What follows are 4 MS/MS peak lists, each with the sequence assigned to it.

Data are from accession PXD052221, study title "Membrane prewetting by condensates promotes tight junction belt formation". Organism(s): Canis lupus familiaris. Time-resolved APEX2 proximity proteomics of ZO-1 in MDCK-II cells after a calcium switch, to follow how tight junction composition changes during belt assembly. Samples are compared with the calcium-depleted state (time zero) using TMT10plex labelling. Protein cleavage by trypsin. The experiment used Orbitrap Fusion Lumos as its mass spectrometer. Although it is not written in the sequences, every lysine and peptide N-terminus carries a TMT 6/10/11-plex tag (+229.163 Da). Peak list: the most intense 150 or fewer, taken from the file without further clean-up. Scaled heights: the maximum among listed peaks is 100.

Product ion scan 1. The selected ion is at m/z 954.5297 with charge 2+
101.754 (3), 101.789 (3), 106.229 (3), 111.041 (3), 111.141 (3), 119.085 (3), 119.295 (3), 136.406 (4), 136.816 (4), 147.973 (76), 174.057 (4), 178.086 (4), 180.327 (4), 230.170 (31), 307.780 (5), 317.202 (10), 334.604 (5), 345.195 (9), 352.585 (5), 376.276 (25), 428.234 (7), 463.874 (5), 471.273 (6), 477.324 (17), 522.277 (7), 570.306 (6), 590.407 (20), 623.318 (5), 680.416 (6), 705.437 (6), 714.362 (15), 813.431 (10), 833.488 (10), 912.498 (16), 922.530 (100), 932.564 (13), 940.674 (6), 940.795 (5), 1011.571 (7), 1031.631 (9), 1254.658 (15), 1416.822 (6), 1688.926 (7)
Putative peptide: DM(+15.99)AAGSVVVQDITK (0.99)
PTMs: oxidation on M2
Calculated monoisotopic mass: 1907.0440 Da
Annotation:
m/z 230.170: whole tag
m/z 317.202: a1
m/z 345.195: b1
m/z 376.276: y1
m/z 428.234: b2-CH4SO
m/z 477.324: y2
m/z 570.306: b4-CH4SO
m/z 590.407: y3
m/z 705.437: y4
m/z 714.362: b6-CH4SO
m/z 813.431: b7-CH4SO
m/z 833.488: y5
m/z 912.498: b8-CH4SO
m/z 922.530: parent-CH4SO²⁺
m/z 932.564: y6
m/z 1011.571: b9-CH4SO
m/z 1031.631: y7
m/z 1254.658: b11-CH4SO
m/z 1416.822: y12

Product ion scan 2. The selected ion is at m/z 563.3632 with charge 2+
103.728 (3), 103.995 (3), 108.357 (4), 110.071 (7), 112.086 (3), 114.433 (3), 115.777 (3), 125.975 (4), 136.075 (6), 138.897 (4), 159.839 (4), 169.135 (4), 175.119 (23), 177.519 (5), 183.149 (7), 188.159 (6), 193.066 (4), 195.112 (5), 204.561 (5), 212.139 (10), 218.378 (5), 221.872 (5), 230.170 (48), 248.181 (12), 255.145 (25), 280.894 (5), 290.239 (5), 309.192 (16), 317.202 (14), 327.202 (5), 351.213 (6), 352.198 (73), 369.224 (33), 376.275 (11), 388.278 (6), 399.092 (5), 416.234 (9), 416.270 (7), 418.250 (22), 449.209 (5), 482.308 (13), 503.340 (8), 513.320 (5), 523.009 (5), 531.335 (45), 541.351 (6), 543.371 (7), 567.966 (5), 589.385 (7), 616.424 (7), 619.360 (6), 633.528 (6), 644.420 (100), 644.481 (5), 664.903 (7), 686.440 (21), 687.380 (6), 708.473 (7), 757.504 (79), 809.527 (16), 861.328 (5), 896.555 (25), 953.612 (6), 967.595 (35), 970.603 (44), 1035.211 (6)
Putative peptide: STLLLPPR (0.99)
PTMs: only the fixed ones
Calculated monoisotopic mass: 1124.7120 Da
Annotation:
m/z 112.086: imm. R-NH3
m/z 175.119: y1
m/z 195.112: internal PP
m/z 230.170: whole tag
m/z 255.145: y2-NH3
m/z 317.202: b1
m/z 351.213: y3-H2O
m/z 352.198: y3-NH3
m/z 369.224: y3
m/z 418.250: b2
m/z 482.308: y4
m/z 503.340: a3
m/z 513.320: b3-H2O
m/z 531.335: b3
m/z 616.424: a4
m/z 644.420: b4
m/z 708.473: y6
m/z 757.504: b5
m/z 809.527: y7

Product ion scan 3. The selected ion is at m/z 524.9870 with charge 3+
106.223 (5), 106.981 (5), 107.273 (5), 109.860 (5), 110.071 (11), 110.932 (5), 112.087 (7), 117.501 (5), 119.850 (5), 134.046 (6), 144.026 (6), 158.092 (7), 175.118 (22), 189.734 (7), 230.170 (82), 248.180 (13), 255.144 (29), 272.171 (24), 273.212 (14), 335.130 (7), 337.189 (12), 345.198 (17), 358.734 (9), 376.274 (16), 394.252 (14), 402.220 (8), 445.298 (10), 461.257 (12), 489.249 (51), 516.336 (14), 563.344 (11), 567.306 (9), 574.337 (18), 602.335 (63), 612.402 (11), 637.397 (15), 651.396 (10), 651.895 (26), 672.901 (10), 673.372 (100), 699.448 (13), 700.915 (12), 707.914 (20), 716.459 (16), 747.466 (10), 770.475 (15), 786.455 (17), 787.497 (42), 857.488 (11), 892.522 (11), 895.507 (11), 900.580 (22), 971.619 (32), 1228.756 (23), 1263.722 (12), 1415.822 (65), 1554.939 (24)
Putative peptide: DGSIAIASKPR (0.99)
PTMs: only the fixed ones
Calculated monoisotopic mass: 1571.9401 Da
Annotation:
m/z 112.087: imm. R-NH3
m/z 158.092: y1-NH3
m/z 175.118: y1
m/z 230.170: whole tag
m/z 255.144: y2-NH3
m/z 272.171: y2
m/z 345.198: b1
m/z 358.734: y4²⁺
m/z 394.252: y5²⁺
m/z 402.220: b2
m/z 445.298: internal SK
m/z 461.257: a3
m/z 489.249: b3
m/z 516.336: internal ASK
m/z 574.337: a4
m/z 602.335: b4
m/z 612.402: y3-NH3
m/z 651.396: b9²⁺
m/z 673.372: b5
m/z 716.459: y4
m/z 770.475: y5-NH3
m/z 786.455: b6
m/z 787.497: y5
m/z 857.488: b7
m/z 900.580: y6
m/z 971.619: y7
m/z 1228.756: y10

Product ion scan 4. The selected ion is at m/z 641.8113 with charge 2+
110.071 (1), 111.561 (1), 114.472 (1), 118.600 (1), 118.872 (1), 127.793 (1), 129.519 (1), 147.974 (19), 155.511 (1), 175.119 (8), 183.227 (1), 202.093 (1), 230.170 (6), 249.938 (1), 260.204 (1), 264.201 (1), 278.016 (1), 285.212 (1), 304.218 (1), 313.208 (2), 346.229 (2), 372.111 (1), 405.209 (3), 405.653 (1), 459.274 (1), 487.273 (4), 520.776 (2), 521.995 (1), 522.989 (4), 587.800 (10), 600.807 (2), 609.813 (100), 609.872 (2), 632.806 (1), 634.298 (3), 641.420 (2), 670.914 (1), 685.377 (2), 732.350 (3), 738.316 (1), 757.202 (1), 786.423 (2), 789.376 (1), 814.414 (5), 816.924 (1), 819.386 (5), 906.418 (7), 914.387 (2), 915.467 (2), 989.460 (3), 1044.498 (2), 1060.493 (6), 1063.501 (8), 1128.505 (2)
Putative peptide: M(+15.99)SSPTETER (0.90)
PTMs: oxidation on M1
Calculated monoisotopic mass: 1281.6074 Da
Annotation:
m/z 175.119: y1
m/z 230.170: whole tag
m/z 405.209: y3
m/z 487.273: b3-CH4SO
m/z 609.813: parent-CH4SO²⁺
m/z 632.806: parent-H2O²⁺
m/z 732.350: y6
m/z 814.414: b6-CH4SO
m/z 819.386: y7
m/z 906.418: y8
m/z 915.467: b7-CH4SO
m/z 1044.498: b8-CH4SO